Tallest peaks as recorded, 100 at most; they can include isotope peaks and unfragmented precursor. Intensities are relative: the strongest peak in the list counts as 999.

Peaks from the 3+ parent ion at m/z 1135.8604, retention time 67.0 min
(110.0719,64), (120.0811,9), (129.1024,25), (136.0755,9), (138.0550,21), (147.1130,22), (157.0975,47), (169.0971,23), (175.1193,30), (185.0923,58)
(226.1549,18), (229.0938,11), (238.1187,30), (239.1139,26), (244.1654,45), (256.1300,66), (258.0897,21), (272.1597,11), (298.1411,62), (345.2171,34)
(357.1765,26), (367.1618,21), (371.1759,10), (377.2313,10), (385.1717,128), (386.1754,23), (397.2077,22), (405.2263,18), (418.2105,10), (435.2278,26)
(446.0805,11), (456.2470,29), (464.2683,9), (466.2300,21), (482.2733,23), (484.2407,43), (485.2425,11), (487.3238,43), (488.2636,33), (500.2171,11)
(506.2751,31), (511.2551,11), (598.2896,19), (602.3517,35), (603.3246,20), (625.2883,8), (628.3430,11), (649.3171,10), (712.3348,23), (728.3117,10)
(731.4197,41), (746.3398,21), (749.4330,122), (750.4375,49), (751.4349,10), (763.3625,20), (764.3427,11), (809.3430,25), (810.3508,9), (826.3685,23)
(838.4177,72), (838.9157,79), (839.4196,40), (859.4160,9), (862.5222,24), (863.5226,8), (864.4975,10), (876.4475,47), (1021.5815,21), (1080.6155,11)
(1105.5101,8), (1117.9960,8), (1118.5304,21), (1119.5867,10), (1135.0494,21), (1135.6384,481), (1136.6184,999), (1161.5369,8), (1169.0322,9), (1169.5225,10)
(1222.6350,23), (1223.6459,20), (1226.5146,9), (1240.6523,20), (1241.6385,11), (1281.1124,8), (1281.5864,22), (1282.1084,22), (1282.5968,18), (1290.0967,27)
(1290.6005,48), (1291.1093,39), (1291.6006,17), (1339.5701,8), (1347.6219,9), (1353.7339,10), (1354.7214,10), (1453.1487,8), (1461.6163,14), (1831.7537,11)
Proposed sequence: SPAEVNNNPC[+57.0215]LENN[+0.9840]GGC[+57.0215]SHLC[+57.0215]FALPGLHTPK
Conf.: likely, 70%
Alternatives: SPAEVNNNPC[+57.0215]LEN[+0.9840]NGGC[+57.0215]SHLC[+57.0215]FALPGLHTPK (unlikely, 15%)
These differ only in where the modification sits.
Precursor neutral mass: 3404.559 Da
Peak labels for the leading candidate: 110.0719 (imm. H) | 120.0811 (imm. F) | 129.1024 (y(1)-H2O) | 147.1130 (y(1)) | 157.0975 (a(2)) | 169.0971 (int PA) | 185.0923 (b(2)) | 226.1549 (y(2)-H2O) | 229.0938 (int NN) | 238.1187 (b(3)-H2O) | 239.1139 (int HT) | 244.1654 (y(2)) | 256.1300 (b(3)) | 258.0897 (int PC[+57.0215]) | 298.1411 (int PAE) | 345.2171 (y(3)) | 357.1765 (a(4)) | 367.1618 (b(4)-H2O) | 371.1759 (int PC[+57.0215]L) | 385.1717 (b(4)) | 386.1754 (b(4)+i) | 397.2077 (int PAEV) | 405.2263 (int PGLH) | 456.2470 (a(5)) | 464.2683 (y(4)-H2O) | 466.2300 (b(5)-H2O) | 482.2733 (y(4)) | 484.2407 (b(5)) | 485.2425 (b(5)+i) | 500.2171 (int PC[+57.0215]LE) | 506.2751 (int PGLHT) | 511.2551 (int PAEVN) | 598.2896 (b(6)) | 603.3246 (int PGLHTP) | 712.3348 (b(7)) | 731.4197 (y(7)-H2O) | 749.4330 (y(7)) | 750.4375 (y(7)+i) | 751.4349 (y(7)+2i) | 809.3430 (b(8)-NH3) | 810.3508 (b(8)-NH3+i) | 826.3685 (b(8)) | 862.5222 (y(8)) | 863.5226 (y(8)+i) | 1080.6155 (y(10)) | 1105.5101 (y(20)^2) | 1222.6350 (y(11)-H2O) | 1223.6459 (y(11)-H2O+i) | 1240.6523 (y(11)) | 1281.5864 (y(23)-H2O^2) | 1290.6005 (y(23)^2) | 1291.1093 (y(23)^2+i) | 1291.6006 (y(23)^2+2i) | 1347.6219 (y(24)^2) | 1353.7339 (y(12)) | 1453.1487 (y(26)-NH3^2)

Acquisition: Source species: Homo sapiens. Sample details: material: kidney tissue; method: LC-MS/MS, Q Exactive HF. Protease: trypsin. Which fragmentation method? HCD.